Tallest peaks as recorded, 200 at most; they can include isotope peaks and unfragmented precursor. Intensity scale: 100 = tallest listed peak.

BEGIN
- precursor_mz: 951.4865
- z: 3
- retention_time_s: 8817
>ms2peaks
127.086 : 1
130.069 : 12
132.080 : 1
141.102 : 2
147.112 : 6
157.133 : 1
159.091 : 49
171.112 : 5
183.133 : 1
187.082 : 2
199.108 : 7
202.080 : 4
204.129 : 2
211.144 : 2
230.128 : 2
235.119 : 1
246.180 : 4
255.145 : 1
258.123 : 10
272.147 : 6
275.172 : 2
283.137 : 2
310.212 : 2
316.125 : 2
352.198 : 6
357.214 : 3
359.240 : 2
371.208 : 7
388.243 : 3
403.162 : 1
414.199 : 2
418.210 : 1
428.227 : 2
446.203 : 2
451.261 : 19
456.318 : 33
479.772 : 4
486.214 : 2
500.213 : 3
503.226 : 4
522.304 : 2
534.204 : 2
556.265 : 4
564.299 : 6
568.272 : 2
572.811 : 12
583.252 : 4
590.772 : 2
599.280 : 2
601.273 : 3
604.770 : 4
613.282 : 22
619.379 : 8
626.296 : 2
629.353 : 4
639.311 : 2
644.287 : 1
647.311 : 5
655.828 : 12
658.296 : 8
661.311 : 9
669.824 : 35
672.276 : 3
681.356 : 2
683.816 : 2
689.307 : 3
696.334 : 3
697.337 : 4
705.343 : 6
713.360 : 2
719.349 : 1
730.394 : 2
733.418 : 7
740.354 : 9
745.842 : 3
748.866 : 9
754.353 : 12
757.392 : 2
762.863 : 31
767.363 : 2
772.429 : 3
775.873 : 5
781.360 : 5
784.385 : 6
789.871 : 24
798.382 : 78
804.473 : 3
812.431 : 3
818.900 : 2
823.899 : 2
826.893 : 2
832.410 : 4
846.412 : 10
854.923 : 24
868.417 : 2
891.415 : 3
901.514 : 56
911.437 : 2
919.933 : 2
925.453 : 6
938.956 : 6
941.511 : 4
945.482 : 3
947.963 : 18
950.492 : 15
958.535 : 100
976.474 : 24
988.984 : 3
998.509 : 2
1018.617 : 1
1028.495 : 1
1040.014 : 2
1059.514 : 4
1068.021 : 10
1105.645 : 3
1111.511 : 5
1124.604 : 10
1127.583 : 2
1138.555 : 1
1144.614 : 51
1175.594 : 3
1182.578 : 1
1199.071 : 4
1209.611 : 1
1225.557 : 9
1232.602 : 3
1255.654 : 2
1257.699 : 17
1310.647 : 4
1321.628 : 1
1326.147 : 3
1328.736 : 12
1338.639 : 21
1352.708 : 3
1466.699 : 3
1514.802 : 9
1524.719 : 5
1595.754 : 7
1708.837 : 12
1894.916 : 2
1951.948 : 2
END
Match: SNNADRPGLGENIWALWGPANYPLVK - 0.99
Modified residues: none | Theoretical neutral mass: 2851.4406 Da | Source protein: Venom allergen/ancylostoma secreted protein-like 3 isoform 1 (G4XWX0) | Organism: Heligmosomoides polygyrus | Cleavage: one end was not made by the enzyme | Residues the ladder does not order: S1-N2, A4-R6, P7-L9, G10-E11, P19-A20, P23-L24
Identified fragments:
147.112	y1
246.180	y2
456.318	y4
619.379	y5
733.418	y6
901.514	y8
451.261	y8²⁺
958.535	y9
479.772	y9²⁺
1144.614	y10
572.811	y10²⁺
1257.699	y11
629.353	y11²⁺
1328.736	y12
1514.802	y13
202.080	b2
316.125	b3
658.296	b6
925.453	b9
1111.511	b11
556.265	b11²⁺
1225.557	b12
613.282	b12²⁺
1338.639	b13
669.824	b13²⁺
1524.719	b14
762.863	b14²⁺
1595.754	b15
798.382	b15²⁺
1708.837	b16
854.923	b16²⁺
1894.916	b17
947.963	b17²⁺
1951.948	b18
976.474	b18²⁺
1199.071	b22²⁺
941.511	y9-NH3
1127.583	y10-NH3
564.299	y10-NH3²⁺
604.770	b12-NH3²⁺
661.311	b13-NH3²⁺
754.353	b14-NH3²⁺
789.871	b15-NH3²⁺
846.412	b16-NH3²⁺
938.956	b17-H2O²⁺
1310.647	a13
945.482	p-H2O³⁺
171.112	int. GL
211.144	int. PL
230.128	int. WA-CO
258.123	int. WA
310.212	int. PLV
371.208	int. IWA
414.199	int. LGEN
428.227	int. ALWG
446.203	int. PANY
568.272	int. PGLGEN
159.091	immonium W

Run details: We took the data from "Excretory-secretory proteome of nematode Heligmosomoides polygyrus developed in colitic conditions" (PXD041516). Material from Heligmosomoides polygyrus bakeri was analysed. Sample conditions: material: excretory-secretory products; time: L4 stage (6 days post infection). The sample was digested using trypsin. Acquisition was done on LTQ Orbitrap Elite.